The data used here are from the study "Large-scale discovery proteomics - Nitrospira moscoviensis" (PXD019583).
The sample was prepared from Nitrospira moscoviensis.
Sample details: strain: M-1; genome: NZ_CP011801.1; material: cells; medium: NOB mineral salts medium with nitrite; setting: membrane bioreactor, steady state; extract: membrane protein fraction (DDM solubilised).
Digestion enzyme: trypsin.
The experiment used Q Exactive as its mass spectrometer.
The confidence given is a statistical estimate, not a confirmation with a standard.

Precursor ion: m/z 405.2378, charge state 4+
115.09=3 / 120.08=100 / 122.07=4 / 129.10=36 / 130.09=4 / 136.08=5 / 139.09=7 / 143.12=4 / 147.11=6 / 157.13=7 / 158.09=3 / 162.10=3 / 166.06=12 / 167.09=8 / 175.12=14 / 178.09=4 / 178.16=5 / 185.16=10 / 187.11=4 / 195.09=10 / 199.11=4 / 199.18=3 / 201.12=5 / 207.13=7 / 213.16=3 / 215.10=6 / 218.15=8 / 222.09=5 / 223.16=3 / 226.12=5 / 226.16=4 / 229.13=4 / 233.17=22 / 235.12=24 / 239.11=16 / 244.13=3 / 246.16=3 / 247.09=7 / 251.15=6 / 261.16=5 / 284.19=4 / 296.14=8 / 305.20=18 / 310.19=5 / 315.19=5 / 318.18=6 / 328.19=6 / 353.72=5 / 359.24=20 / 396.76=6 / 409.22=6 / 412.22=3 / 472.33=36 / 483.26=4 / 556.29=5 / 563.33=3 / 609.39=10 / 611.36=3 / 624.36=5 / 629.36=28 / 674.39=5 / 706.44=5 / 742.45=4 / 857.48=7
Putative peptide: THGLFLKDPHLLAR (99%)
Modifications: none | Elemental formula: C75H120N22O18 | Theoretical neutral mass: 1616.9151 Da | Precursor error: +4.3 ppm | Cleavages seen: 10 of 13 | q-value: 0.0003 | Neutral mass: 1616.922 Da | Order taken from the database: T1-H2, L6-D8
Peak assignments: {"imm. F": 120.08, "y1-17": 158.09, "internal HG-28": 167.09, "y1": 175.12, "internal HG": 195.09, "internal PH-28": 207.13, "internal HL-28": 223.16, "y2-17": 229.13, "internal LF-28": 233.17, "internal PH": 235.12, "b2": 239.11, "internal KD": 244.13, "y2": 246.16, "internal HL": 251.15, "internal LF": 261.16, "b3": 296.14, "y5^2+": 305.20, "internal GLF": 318.18, "y6^2+": 353.72, "y3": 359.24, "b4": 409.22, "y4": 472.33, "b5": 556.29, "y5": 609.39, "y6": 706.44}